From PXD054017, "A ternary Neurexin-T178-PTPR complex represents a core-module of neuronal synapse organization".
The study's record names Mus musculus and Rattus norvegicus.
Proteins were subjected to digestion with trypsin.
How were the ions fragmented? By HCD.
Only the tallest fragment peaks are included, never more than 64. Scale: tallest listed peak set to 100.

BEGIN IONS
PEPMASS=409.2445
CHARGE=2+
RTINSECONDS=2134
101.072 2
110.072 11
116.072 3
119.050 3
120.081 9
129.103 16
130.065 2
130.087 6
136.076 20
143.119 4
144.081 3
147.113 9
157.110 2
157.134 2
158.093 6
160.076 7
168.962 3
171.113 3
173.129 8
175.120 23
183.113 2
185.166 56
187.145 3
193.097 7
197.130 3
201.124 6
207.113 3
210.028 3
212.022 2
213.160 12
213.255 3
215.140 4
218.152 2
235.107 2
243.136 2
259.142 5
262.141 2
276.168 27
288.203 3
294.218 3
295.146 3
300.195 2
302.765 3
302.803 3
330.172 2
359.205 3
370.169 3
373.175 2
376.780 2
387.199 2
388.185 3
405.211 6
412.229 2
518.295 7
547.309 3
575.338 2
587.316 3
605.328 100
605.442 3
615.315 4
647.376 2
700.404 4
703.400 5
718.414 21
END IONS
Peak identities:
- y(5), 605.328
- a(2), 185.166
- y(2), 276.168
- y(1), 175.120
- y(6), 718.414
- b(2), 213.160
- internal LS-28, 173.129
- y(4), 518.295
- y(1)-17, 158.093
- y(3), 405.211
- internal LS, 201.124
- y(2)-17, 259.142
- y(6)-18, 700.404
- internal LE-28, 215.140
- y(5)-18, 587.316
- y(3)-17, 388.185
- y(1)-18, 157.110
- b(3), 300.195
- internal LS-18, 183.113
- y(3)-18, 387.199
- internal LE, 243.136
Proposed peptide: VLSLETR (0.90) / VLSIETR (0.10)
The I/L forms fit the peaks equally well.
Mods: none
Calculated monoisotopic mass: 816.4705 Da
Precursor error: +4.8 ppm
Intensity explained: 62%
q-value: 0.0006